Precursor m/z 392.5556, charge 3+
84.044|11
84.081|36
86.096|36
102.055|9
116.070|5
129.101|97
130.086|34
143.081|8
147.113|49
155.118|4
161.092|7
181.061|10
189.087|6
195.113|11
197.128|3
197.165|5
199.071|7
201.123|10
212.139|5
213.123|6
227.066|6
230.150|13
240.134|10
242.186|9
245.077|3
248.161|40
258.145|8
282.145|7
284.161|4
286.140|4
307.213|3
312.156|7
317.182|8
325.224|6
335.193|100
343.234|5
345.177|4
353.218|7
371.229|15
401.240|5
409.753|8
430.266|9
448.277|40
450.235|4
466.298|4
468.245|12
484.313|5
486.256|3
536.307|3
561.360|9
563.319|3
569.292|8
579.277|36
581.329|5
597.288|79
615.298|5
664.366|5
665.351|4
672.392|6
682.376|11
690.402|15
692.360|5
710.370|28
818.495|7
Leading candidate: EDIKELLSTK (0.99)
Modified residues: none | Calculated monoisotopic mass: 1174.6445 Da | Explained intensity: 80% | Bonds covered: 8 of 9 | Protein match: L-ascorbate peroxidase (KIW84_052616, A0A9D4WQH1) | Protein's organism: Pisum sativum | Measured neutral mass: 1174.645 Da | Residues the ladder does not order: E1-D2
Fragment ions:
y3: 335.19
y1-H2O: 129.10
b5-H2O: 597.29
y1: 147.11
y4: 448.28
y2: 248.16
imm. L/I: 86.10
imm. K-NH3: 84.08
y1-NH3: 130.09
b6-H2O: 710.37
internal IKE: 371.23
y6: 690.40
y2-H2O: 230.15
b4-H2O: 468.25
imm. E-H2O: 84.04
internal KE-H2O: 240.13
internal LS: 201.12
internal IK: 242.19
a1: 102.06
y5: 561.36
y4-H2O: 430.27
y3-H2O: 317.18
internal KE: 258.15
y7++: 409.75
internal IKE-H2O: 353.22
internal ST-CO: 161.09
y7: 818.50
y6-H2O: 672.39
b2-H2O: 227.07
internal ST: 189.09
y7-NH3++: 401.24
y2-NH3++: 116.07
b5: 615.30
internal IKEL: 484.31
y8++: 466.30
b4: 486.26
b2: 245.08

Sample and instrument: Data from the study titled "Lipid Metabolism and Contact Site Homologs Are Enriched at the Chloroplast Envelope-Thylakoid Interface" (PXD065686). The sample comes from Lathyrus oleraceus. Sample conditions: material: chloroplast membrane fraction; extract: sucrose gradient membrane fraction, in-gel tryptic digest. Digested with trypsin. Measurements were performed with Orbitrap Eclipse as the instrument.